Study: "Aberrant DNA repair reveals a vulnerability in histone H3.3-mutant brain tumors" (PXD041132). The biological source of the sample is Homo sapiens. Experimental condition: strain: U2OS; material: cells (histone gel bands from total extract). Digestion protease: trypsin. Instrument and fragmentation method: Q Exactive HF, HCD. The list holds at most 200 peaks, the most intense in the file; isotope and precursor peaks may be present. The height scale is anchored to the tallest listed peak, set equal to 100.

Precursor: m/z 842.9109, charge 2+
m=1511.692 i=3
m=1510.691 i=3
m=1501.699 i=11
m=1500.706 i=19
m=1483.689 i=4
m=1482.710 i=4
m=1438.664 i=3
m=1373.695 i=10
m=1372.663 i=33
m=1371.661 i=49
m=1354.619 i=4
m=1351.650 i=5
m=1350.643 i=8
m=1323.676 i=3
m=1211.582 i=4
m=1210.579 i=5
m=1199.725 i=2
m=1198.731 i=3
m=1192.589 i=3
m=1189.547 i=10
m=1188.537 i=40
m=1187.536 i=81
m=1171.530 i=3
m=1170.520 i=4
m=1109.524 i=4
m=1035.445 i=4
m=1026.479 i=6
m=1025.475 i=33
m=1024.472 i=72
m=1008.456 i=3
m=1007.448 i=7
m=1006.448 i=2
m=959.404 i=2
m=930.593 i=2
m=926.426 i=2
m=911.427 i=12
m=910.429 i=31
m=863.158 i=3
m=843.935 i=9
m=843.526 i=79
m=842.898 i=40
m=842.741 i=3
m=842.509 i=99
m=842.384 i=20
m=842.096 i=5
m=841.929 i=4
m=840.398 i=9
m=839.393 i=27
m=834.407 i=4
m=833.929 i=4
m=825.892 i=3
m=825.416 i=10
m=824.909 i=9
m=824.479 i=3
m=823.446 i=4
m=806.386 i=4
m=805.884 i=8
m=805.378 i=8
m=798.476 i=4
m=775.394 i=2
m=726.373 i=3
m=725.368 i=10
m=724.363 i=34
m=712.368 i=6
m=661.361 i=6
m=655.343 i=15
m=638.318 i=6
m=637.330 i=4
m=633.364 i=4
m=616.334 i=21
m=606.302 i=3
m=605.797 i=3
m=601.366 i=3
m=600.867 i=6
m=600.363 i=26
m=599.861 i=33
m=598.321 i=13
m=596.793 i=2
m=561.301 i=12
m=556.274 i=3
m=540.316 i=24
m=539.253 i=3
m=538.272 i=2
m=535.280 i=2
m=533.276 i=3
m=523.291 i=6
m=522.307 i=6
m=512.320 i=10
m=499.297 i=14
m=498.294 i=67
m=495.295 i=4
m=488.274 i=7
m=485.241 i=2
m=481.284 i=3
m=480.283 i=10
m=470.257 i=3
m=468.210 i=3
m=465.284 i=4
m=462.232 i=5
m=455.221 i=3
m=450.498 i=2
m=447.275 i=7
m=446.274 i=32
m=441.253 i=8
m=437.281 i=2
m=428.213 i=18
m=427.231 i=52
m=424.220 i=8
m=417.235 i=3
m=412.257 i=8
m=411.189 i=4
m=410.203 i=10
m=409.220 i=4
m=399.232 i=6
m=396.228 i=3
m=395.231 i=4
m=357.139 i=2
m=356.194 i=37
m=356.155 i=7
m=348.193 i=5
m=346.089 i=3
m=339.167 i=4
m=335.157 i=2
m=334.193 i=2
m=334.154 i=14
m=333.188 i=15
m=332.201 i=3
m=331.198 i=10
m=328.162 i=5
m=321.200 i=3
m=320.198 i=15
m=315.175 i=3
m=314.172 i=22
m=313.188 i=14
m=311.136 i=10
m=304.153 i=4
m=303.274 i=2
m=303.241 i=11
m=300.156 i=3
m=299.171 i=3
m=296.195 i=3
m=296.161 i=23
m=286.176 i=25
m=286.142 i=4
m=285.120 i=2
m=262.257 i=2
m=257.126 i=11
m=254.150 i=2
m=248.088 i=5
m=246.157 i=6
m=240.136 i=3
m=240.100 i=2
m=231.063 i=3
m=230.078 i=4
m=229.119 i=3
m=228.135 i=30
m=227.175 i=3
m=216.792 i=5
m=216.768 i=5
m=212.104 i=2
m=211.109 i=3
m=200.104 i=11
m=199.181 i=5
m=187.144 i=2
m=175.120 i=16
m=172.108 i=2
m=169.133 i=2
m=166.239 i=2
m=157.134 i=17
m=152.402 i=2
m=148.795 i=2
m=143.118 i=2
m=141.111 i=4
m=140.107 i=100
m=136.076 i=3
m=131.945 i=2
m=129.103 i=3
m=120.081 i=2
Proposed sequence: K(prop)EK(prop)YNADYDLSAR
How sure: 0.90
Modifications: propionylation on K1 and propionylation on K3 | Formula: C74H113N19O26 | Error: -1.9 ppm | Explained intensity: 42% | Bonds covered: 12 of 12 | Source protein: Metaxin-1 (MTX1, Q13505) | Location: 225-237
Marked peaks: 175.120: y1 | 246.157: y2 | 333.188: y3 | 446.274: y4 | 561.301: y5 | 724.363: y6 | 839.393: y7 | 910.429: y8 | 1024.472: y9 | 1187.536: y10 | 1371.661: y11 | 1500.706: y12 | 314.172: b2 | 498.294: b3 | 661.361: b4 | 775.394: b5 | 1007.448: y9-NH3 | 1170.520: y10-NH3 | 296.161: b2-H2O | 480.283: b3-H2O | 157.134: a1 | 286.176: a2 | 633.364: a4 | 834.407: precursor-NH3²⁺ | 229.119: int(DL) | 320.198: int(K(prop)Y-CO) | 348.193: int(K(prop)Y) | 533.276: int(K(prop)YNA) | 136.076: Y immonium | 315.175: b2 M+1 | 321.200: int(K(prop)Y-CO) M+1 | 334.193: y3 M+1 | 447.275: y4 M+1 | 481.284: b3-H2O M+1 | 499.297: b3 M+1 | 725.368: y6 M+1 | 726.373: y6 M+2 | 840.398: y7 M+1 | 911.427: y8 M+1 | 1008.456: y9-NH3 M+1 | 1025.475: y9 M+1 | 1026.479: y9 M+2 | 1171.530: y10-NH3 M+1 | 1188.537: y10 M+1 | 1189.547: y10 M+2 | 1372.663: y11 M+1 | 1501.699: y12 M+1